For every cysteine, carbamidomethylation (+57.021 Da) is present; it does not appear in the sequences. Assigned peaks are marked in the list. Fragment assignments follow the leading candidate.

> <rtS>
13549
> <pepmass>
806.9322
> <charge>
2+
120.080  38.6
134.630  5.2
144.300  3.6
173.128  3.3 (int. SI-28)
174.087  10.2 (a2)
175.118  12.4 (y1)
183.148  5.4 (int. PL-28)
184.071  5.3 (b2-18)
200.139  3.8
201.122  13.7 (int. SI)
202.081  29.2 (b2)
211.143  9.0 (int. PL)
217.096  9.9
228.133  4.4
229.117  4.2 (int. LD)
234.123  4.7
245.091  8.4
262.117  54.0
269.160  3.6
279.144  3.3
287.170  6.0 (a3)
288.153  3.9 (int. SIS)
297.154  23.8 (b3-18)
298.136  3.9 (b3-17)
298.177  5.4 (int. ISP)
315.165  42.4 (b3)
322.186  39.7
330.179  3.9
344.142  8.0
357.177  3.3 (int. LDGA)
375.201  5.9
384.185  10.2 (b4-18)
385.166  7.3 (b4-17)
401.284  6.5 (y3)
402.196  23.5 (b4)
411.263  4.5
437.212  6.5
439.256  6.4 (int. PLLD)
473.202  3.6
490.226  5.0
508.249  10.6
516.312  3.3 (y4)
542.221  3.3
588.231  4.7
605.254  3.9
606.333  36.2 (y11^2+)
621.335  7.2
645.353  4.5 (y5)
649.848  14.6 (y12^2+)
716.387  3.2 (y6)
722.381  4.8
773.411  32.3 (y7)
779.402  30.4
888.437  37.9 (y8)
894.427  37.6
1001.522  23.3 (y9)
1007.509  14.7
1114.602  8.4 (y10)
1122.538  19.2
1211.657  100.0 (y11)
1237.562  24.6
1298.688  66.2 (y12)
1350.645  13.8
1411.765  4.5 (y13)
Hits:
1. NSISPLLDGAEDLLR - near certain, 99%
Elemental formula: C69H117N19O25; Calculated mass: 1611.8468 Da; Order not shown by the fragments: N1-S2

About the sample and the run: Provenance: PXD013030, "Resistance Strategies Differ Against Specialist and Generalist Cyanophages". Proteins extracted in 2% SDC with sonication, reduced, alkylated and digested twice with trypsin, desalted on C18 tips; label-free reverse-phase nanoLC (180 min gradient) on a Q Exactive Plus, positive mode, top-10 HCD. Recorded for this sample: organism: Synechococcus; treatment: cyanophage infection. Protease used: trypsin. Fragmented using HCD.